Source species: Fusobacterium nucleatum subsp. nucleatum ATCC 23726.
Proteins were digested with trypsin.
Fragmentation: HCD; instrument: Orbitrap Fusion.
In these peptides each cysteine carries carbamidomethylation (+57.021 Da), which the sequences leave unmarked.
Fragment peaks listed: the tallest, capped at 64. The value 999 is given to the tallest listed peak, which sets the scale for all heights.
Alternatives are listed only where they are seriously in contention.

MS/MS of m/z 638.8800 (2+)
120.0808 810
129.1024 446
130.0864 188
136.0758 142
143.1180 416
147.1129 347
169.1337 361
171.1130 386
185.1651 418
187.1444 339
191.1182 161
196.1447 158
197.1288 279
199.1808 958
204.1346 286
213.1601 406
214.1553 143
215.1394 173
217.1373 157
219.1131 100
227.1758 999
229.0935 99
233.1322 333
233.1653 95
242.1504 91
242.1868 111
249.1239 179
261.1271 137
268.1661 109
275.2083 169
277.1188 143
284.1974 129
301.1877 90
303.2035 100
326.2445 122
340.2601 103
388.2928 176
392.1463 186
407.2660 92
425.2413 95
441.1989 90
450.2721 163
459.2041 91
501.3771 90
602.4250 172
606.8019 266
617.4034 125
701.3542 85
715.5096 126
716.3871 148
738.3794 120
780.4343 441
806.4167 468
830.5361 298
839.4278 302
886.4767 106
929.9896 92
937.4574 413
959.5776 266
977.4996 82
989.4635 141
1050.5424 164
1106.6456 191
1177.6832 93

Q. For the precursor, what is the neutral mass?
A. First m/z − 1.00728, then × 2: 1275.745 Da.

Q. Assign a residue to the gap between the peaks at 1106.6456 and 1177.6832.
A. A gap of 71.0376 fits alanine (A), residue mass 71.0371.

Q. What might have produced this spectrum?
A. VAFEDITILKK
Confidence: 99%

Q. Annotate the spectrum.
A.
| m/z | ion |
|---|---|
| 120.0808 | F immonium |
| 129.1024 | y1-18 |
| 130.0864 | y1-17 |
| 143.1180 | a2 |
| 147.1129 | y1 |
| 171.1130 | b2 |
| 275.2083 | y2 |
| 388.2928 | y3 |
| 392.1463 | FED internal |
| 501.3771 | y4 |
| 602.4250 | y5 |
| 715.5096 | y6 |
| 830.5361 | y7 |
| 959.5776 | y8 |
| 1106.6456 | y9 |
| 1177.6832 | y10 |
Further peaks fit a co-eluting peptide: ILIMGGNQFVGK (2+, m/z 638.86): y2 204.1346, b2 227.1758, y3 303.2035, b3 340.2601, y4 450.2721, y8 806.4167, y9 937.4574, y10 1050.5424